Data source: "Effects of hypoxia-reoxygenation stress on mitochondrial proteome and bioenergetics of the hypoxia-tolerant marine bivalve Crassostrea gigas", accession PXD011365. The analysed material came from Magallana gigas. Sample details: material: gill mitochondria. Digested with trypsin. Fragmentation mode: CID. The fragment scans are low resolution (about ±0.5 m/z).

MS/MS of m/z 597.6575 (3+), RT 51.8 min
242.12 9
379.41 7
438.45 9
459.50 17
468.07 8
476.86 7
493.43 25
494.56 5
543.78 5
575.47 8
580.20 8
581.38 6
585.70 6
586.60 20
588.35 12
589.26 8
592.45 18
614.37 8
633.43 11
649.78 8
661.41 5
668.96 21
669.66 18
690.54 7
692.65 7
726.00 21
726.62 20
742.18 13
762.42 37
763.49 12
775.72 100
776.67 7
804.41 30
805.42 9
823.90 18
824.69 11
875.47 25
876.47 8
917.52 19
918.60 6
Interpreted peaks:
379.41  y3
493.43  y4
592.45  y5
762.42  y7
668.96  y12^2
726.00  y13^2
775.72  y14^2
242.12  b2
543.78  b10^2
649.78  b12^2
494.56  y4 iso1
763.49  y7 iso1
Call: IQVNPEKYGGIVNGFR 99%
Elemental formula: C81H127N23O23
Mass error: +1.8 ppm
Intensity explained: 45%
Bonds covered: 8 of 15
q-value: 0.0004
Order not fixed by the main ion series: I1-Q2, P5-G9, G14-R16